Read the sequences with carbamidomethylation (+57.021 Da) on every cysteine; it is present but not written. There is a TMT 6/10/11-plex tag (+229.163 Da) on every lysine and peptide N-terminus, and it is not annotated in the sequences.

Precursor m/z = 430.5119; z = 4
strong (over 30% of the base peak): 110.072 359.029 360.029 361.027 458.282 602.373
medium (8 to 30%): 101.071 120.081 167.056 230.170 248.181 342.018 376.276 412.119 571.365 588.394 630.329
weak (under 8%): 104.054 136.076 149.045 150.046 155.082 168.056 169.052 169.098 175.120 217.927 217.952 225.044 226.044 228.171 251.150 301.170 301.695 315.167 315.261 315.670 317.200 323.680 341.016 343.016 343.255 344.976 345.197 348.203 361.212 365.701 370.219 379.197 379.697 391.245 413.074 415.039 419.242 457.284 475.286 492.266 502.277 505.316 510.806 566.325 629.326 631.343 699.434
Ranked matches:
1. LDIQAPLHPEK: 99%
Theoretical neutral mass: 1718.0133 Da | Mass error: +3.0 ppm | Cleavages seen: 9 of 10 | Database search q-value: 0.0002 | Order not shown by the fragments: P6-L7
Marked peaks: 458.282 is b2, 602.373 is y3, 110.072 is immonium H, 101.071 is immonium Q, 376.276 is y1, 571.365 is b3, 230.170 is cleaved tag, 475.286 is y6++, 370.219 is y4++, 348.203 is PLH internal, 343.255 is b1, 510.806 is y7++, 566.325 is y8-NH3++, 505.316 is y2, 419.242 is APLH internal, 361.212 is y4-H2O++, 315.261 is a1

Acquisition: Sample species: Rattus norvegicus. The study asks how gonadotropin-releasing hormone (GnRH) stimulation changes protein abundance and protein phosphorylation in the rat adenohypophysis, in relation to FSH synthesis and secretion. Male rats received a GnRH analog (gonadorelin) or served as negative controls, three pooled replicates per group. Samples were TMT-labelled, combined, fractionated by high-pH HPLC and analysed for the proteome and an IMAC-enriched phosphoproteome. Experimental condition: material: adenohypophysis; multiplexed conditions: negative control and GnRH (gonadorelin) treated. The proteins were cleaved with trypsin. Instrument = Q Exactive HF; fragmentation = HCD.